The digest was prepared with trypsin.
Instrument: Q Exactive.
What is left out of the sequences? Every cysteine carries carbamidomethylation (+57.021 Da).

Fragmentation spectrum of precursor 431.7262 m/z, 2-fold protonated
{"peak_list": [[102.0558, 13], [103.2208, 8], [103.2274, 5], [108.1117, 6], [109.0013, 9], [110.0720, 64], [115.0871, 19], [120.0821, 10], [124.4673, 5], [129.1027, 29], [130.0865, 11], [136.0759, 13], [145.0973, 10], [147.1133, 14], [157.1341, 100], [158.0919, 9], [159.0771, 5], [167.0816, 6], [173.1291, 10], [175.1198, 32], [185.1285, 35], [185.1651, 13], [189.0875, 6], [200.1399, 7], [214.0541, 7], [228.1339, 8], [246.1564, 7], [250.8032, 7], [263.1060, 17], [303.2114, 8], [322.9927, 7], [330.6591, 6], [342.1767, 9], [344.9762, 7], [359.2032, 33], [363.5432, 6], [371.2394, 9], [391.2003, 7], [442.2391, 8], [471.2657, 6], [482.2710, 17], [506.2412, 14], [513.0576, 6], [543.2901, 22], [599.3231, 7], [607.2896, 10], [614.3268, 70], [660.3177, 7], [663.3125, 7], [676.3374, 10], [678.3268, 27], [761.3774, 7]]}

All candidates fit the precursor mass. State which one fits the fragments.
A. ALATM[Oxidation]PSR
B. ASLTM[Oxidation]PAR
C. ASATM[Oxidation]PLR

Select A (ALATM[Oxidation]PSR). Totals of matched b and y ions: 6 for A, 3 for B and 2 for C.

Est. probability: 99%
Annotated peaks: a2 (157.1341) | y6-CH4SO (614.3268) | b2 (185.1285) | y3 (359.2032) | y1 (175.1198) | y6 (678.3268) | y5-CH4SO (543.2901) | y4 (506.2412) | y5 (607.2896) | y1-NH3 (158.0919) | y3-NH3 (342.1767) | y4-CH4SO (442.2391) | y6-H2O (660.3177) | y6-H2O 2+ (330.6591)